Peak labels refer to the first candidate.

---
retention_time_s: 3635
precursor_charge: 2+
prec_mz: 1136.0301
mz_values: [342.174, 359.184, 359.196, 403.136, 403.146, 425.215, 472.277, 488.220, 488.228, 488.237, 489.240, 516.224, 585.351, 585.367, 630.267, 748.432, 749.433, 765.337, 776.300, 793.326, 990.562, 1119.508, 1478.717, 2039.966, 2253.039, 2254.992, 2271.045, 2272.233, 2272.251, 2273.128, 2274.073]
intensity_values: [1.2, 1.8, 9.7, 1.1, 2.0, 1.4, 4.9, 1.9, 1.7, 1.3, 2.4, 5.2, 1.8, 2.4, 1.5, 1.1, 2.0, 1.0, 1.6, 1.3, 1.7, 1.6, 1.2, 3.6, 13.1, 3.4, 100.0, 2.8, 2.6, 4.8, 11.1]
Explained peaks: prec at 2271.045, y3 at 359.196, b5 at 516.224, y4 at 472.277, y18 at 2039.966, y5 at 585.367, y8 at 990.562, a5 at 488.228, b8-NH3 at 776.300, b7 at 630.267, b8 at 793.326, y12 at 1478.717, b4 at 403.136, y6 at 748.432, a8 at 765.337
First choice: C[Carbamidomethyl]ANGIGGYC[Carbamidomethyl]DNVLEYLLPDK [secure]
Modifications: carbamidomethylation on C1 and carbamidomethylation on C9 | Molecular formula: C98H151N25O33S2 | Calculated monoisotopic mass: 2270.0348 Da | Mass error: +4.8 ppm | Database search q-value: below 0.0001 | Precursor neutral mass: 2270.046 Da | Order not fixed by the main ion series: C1-A2, N3-G4, C9-V12, L13-E14, P18-K20

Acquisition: The origin of the sample is Chryseobacterium nematophagum. Conditions of this sample: material: culture supernatant (secreted proteins); genotype: wild type; time: overnight culture; extract: TCA precipitation. Protease: trypsin. Measured on timsTOF HT.